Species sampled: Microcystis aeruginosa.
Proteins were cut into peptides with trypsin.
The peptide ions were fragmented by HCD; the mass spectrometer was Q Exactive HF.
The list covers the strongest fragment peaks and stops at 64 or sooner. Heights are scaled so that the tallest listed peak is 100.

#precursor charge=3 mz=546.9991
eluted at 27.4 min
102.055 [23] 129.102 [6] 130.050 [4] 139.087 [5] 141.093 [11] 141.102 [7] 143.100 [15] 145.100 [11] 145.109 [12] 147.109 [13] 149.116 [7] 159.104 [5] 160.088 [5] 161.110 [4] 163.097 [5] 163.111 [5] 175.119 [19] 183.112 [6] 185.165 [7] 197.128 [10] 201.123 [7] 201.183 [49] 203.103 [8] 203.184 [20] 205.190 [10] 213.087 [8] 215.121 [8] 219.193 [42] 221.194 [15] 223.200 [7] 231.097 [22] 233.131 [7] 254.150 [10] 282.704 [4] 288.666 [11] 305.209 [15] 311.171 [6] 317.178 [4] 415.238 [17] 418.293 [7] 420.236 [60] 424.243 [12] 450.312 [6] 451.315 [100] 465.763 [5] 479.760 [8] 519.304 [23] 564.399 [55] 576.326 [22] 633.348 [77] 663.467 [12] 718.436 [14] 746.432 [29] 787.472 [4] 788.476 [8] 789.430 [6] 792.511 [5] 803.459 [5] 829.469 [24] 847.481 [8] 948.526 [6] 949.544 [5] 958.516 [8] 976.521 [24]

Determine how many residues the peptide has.
10 amino acid residues.

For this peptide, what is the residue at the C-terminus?
Lysine (K)

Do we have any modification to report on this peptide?
Yes. Present: an iTRAQ 8-plex tag on the N-terminus and an iTRAQ 8-plex tag on K10.

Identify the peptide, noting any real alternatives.
* [+304.2054]-DVGGLTEVIK[+304.2054] (confidence 99%)

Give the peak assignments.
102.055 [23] [imm E] 129.102 [6] [unassigned] 130.050 [4] [unassigned] 139.087 [5] [unassigned] 141.093 [11] [unassigned] 141.102 [7] [unassigned] 143.100 [15] [unassigned] 145.100 [11] [unassigned] 145.109 [12] [unassigned] 147.109 [13] [unassigned] 149.116 [7] [unassigned] 159.104 [5] [unassigned] 160.088 [5] [unassigned] 161.110 [4] [unassigned] 163.097 [5] [unassigned] 163.111 [5] [unassigned] 175.119 [19] [unassigned] 183.112 [6] [unassigned] 185.165 [7] [unassigned] 197.128 [10] [unassigned] 201.123 [7] [unassigned] 201.183 [49] [unassigned] 203.103 [8] [int(TE-CO)] 203.184 [20] [unassigned] 205.190 [10] [unassigned] 213.087 [8] [int(TE-H2O)] 215.121 [8] [unassigned] 219.193 [42] [unassigned] 221.194 [15] [unassigned] 223.200 [7] [unassigned] 231.097 [22] [int(TE)] 233.131 [7] [unassigned] 254.150 [10] [unassigned] 282.704 [4] [y2++] 288.666 [11] [unassigned] 305.209 [15] [cleaved tag] 311.171 [6] [unassigned] 317.178 [4] [unassigned] 415.238 [17] [unassigned] 418.293 [7] [unassigned] 420.236 [60] [b1] 424.243 [12] [unassigned] 450.312 [6] [unassigned] 451.315 [100] [y1] 465.763 [5] [unassigned] 479.760 [8] [unassigned] 519.304 [23] [b2] 564.399 [55] [y2] 576.326 [22] [b3] 633.348 [77] [b4] 663.467 [12] [y3] 718.436 [14] [a5] 746.432 [29] [b5] 787.472 [4] [unassigned] 788.476 [8] [unassigned] 789.430 [6] [unassigned] 792.511 [5] [y4] 803.459 [5] [unassigned] 829.469 [24] [b6-H2O] 847.481 [8] [b6] 948.526 [6] [a7] 949.544 [5] [unassigned] 958.516 [8] [b7-H2O] 976.521 [24] [b7]